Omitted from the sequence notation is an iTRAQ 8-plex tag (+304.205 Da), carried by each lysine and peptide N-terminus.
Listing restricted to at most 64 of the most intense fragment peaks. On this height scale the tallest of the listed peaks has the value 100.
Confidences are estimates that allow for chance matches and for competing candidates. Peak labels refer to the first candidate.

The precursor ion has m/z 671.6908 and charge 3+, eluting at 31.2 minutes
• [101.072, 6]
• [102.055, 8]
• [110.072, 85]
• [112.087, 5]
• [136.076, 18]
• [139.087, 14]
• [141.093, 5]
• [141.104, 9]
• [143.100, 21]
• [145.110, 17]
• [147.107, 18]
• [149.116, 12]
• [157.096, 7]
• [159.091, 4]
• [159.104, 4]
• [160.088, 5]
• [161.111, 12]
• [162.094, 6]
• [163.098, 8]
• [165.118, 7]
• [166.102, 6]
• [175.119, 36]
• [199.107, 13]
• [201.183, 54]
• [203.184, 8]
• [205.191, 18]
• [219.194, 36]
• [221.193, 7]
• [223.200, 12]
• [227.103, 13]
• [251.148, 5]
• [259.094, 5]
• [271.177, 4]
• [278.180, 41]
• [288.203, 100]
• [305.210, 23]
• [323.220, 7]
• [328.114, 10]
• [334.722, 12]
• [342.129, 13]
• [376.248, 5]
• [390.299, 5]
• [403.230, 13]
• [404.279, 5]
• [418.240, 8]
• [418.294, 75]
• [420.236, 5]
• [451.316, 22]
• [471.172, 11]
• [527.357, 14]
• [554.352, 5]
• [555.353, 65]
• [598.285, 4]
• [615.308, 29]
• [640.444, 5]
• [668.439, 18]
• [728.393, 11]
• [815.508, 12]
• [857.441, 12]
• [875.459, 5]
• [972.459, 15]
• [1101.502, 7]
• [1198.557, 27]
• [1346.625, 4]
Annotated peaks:
175.119	y1
288.203	y2
403.230	y3
615.308	y5
728.393	y6
857.441	y7
972.459	y8
1101.502	y9
1198.557	y10
418.294	b1
555.353	b2
278.180	b2²⁺
668.439	b3
334.722	b3²⁺
815.508	b4
271.177	y2-NH3
598.285	y5-NH3
390.299	a1
527.357	a2
640.444	a3
199.107	int. PE-CO
227.103	int. PE
251.148	int. HI
328.114	int. PDD
342.129	int. PED
471.172	int. PEDE
102.055	immonium E
110.072	immonium H
112.087	immonium R-NH3
305.210	whole tag
Possible peptides:
1. LHIFPEDELPDDIR (0.99)
Modified residues: only the fixed ones
Chemical formula: C84[13C]7H141N22[15N]O28
Calculated mass: 2012.0522 Da
Explained intensity: 64%
Backbone bonds with an ion: 12 of 13
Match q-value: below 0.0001
Organism: Acanthochromis polyacanthus
Measured neutral mass: 2012.051 Da

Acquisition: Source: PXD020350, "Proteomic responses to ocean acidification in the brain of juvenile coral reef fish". The sample was obtained from Acanthochromis polyacanthus. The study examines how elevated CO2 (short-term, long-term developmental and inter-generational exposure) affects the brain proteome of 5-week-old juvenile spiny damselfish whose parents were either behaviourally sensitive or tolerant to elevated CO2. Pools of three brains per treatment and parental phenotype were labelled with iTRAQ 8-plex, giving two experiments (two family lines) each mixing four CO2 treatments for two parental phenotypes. Sample conditions: material: whole brain; time: juvenile, 5 weeks old; extract: protein, tryptic peptides, SCX fractionated; mixed channels: control and elevated CO2 (short-term, long-term, inter-generational) for sensitive and tolerant parental phenotypes. The digestion used trypsin. The instrument was Q Exactive HF.